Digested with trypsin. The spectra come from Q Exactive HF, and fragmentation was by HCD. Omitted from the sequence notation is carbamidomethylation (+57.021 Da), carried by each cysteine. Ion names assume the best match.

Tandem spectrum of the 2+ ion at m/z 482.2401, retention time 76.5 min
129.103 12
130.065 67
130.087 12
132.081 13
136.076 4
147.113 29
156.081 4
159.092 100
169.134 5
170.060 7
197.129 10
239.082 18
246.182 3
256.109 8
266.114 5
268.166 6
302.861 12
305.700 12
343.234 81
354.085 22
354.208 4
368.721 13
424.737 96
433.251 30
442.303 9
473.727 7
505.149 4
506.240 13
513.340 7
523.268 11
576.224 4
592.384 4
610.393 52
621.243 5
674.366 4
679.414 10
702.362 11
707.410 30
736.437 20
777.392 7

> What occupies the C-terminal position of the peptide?
K (lysine).

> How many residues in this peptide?
A total of 8 residues.

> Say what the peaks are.
129.103 is y1-H2O; 130.087 is y1-NH3; 147.113 is y1; 159.092 is imm. W; 169.134 is internal VP-CO; 197.129 is internal VP; 246.182 is y2; 256.109 is b2-H3PO4; 268.166 is internal PAV; 305.700 is y6²⁺; 343.234 is y3; 354.085 is b2; 433.251 is parent-H3PO4²⁺; 442.303 is y4; 473.727 is parent-NH3²⁺; 513.340 is y5; 523.268 is b5-H3PO4; 610.393 is y6; 621.243 is b5; 679.414 is y7-H3PO4; 777.392 is y7

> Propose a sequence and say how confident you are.
WS(+79.97)PAVPVK
How sure: near certain, 99%

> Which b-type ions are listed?
b2 and b5.

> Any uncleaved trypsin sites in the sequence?
None.

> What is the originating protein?
Serine/arginine repetitive matrix protein 1 (SRRM1, Q8IYB3), residues 780 to 787.